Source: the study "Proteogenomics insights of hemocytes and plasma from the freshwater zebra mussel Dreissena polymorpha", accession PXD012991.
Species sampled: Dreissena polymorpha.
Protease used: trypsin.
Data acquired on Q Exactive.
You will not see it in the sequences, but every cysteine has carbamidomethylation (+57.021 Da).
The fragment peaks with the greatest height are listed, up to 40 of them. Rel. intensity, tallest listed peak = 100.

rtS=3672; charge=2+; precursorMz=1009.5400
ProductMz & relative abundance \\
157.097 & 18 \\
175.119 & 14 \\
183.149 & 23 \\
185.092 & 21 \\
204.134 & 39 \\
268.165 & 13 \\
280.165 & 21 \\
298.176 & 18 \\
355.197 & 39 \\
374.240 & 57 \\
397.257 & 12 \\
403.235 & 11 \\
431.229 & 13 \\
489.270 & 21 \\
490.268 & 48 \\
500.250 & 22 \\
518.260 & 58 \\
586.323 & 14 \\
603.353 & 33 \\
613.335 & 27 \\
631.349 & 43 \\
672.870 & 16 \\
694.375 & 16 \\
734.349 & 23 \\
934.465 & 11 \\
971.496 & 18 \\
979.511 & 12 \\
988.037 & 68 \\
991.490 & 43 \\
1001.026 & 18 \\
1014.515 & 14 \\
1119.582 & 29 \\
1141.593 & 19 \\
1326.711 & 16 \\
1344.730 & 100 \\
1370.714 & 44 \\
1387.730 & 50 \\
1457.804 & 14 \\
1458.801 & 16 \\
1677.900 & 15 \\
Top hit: SPIGYLPK[+43.0058]KGSINMDGLGK, probability 85%
Modified residues: carbamylation on K8 | Calculated monoisotopic mass: 2017.0666 Da | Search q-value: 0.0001 | Protein match: phosphoenolpyruvate carboxykinase (GTP) (DPMN_174514, A0A9D4E6I1) | Protein's organism: Dreissena polymorpha | Residues the ladder does not order: S1-P2, P7-K8, N13-M14, G16-L17, G18-K19
Fragment annotation:
y2	204.134
y4	374.240
y5	489.270
y7	734.349
y9	934.465
y10	991.490
y11	1119.582
y13	1387.730
y13²⁺	694.375
b2	185.092
b3	298.176
b4	355.197
b5	518.260
b6	631.349
b11²⁺	586.323
y13-NH3	1370.714
b3-H2O	280.165
b5-H2O	500.250
b6-H2O	613.335
a2	157.097
a5	490.268
a6	603.353
precursor-NH3²⁺	1001.026
PIG internal	268.165
PK[+43.0058]K internal	397.257
PIGY internal	431.229